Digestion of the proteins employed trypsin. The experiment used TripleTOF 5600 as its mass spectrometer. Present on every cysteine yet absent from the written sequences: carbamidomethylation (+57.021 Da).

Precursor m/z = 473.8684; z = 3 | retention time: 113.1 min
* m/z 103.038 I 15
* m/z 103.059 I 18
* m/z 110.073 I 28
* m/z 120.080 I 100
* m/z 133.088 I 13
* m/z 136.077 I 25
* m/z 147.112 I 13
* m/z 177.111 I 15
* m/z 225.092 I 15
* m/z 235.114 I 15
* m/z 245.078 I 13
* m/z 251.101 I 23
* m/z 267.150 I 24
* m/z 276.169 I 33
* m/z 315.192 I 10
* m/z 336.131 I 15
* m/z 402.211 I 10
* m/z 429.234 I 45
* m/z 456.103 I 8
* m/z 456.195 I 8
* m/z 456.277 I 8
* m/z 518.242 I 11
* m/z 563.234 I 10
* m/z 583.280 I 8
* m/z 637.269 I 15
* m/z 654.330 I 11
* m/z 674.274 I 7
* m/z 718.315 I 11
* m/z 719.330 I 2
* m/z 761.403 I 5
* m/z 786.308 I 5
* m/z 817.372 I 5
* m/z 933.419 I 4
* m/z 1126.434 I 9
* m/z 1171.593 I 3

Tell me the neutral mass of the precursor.
That works out to 1418.583 Da: (m/z − 1.00728) × 3.

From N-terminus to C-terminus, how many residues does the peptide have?
11 residues in total.

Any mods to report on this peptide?
Yes, report oxidation on M10.

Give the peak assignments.
120.080 immonium F
110.073 immonium H
136.077 immonium Y
267.150 a2
147.112 y1
245.078 int ED
518.242 y4
718.315 y6
563.234 y9++
1126.434 b9
583.280 y5-CH4SO

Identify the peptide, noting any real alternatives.
FFEDYAESHM(+15.99)K, probable